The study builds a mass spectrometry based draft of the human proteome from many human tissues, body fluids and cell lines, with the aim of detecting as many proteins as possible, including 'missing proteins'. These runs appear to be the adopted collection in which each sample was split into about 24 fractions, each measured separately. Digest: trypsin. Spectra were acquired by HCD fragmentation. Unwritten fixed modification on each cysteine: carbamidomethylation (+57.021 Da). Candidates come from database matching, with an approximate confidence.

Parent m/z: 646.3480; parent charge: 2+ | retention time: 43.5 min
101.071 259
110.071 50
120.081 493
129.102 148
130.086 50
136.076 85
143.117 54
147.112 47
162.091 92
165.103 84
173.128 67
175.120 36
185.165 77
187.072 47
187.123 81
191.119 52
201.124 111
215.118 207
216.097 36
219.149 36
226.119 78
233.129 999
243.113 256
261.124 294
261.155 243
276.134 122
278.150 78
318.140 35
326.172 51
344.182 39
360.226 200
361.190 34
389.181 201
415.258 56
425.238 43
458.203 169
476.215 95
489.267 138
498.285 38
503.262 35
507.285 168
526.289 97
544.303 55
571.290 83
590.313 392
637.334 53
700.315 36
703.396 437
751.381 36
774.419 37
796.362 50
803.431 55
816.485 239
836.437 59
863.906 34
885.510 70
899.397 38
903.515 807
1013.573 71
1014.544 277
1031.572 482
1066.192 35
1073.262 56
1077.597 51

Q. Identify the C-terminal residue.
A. K (lysine).

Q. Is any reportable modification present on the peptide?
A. Yes, acetylation on the N-terminus.

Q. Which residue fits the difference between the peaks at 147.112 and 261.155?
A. That is a gap of 114.043, so it matches asparagine (N) (residue mass 114.043).

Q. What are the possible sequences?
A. (+42.01)-AFQSLLTEVNK (confidence 99%)

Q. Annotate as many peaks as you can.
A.
- 147.112: y1
- 261.155: y2
- 360.226: y3
- 489.267: y4
- 590.313: y5
- 703.396: y6
- 816.485: y7
- 903.515: y8
- 1031.572: y9
- 261.124: b2
- 389.181: b3
- 476.215: b4
- 803.431: b7
- 129.102: y1-H2O
- 130.086: y1-NH3
- 885.510: y8-H2O
- 1013.573: y9-H2O
- 1014.544: y9-NH3
- 507.285: y9-H2O^2+
- 243.113: b2-H2O
- 458.203: b4-H2O
- 571.290: b5-H2O
- 233.129: a2
- 361.190: a3
- 637.334: precursor-H2O^2+
- 173.128: internal SL-CO
- 201.124: internal SL
- 216.097: internal QS
- 276.134: internal FQ
- 326.172: internal LTE-H2O
- 344.182: internal LTE
- 415.258: internal SLLT
- 101.071: Imm-Q
- 120.081: Imm-F

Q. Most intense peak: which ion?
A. m/z: 233.129 | Ion: a2 | Description: the first 2 residues (AF), charge 1+, minus CO

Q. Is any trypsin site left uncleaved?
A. There are none.